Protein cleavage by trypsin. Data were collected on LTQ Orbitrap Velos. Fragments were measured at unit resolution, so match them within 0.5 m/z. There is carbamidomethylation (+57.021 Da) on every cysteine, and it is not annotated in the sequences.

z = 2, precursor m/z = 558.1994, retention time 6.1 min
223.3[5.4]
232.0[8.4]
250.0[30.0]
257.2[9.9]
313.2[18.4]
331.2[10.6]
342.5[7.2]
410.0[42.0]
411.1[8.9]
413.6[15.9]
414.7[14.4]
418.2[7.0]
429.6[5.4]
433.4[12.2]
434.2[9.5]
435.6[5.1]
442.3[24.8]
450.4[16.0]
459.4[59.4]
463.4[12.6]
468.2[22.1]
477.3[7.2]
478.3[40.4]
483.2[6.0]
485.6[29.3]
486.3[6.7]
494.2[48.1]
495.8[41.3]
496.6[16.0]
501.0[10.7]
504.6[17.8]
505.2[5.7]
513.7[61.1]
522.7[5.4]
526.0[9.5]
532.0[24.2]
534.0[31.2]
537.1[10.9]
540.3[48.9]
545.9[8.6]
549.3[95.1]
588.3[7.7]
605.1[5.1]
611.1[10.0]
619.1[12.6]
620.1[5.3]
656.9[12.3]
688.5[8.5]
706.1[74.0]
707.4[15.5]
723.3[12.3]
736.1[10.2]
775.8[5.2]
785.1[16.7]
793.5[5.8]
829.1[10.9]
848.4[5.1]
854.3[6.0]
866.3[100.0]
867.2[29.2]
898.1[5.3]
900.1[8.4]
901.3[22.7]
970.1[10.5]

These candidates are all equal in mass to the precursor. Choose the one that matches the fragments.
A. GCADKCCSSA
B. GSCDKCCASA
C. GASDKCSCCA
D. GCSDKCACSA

(C)

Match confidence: very strong, 99%
Fragment annotation:
232.0: y2-18
250.0: y2
313.2: b4-18
331.2: b4
410.0: y3
411.1: y3+i
494.2: y8(2+)
513.7: b9(2+)
549.3: precursor-18(2+)
619.1: b6
620.1: b6+i
656.9: y5
706.1: b7
785.1: y6
866.3: b8
867.2: b8+i
900.1: y7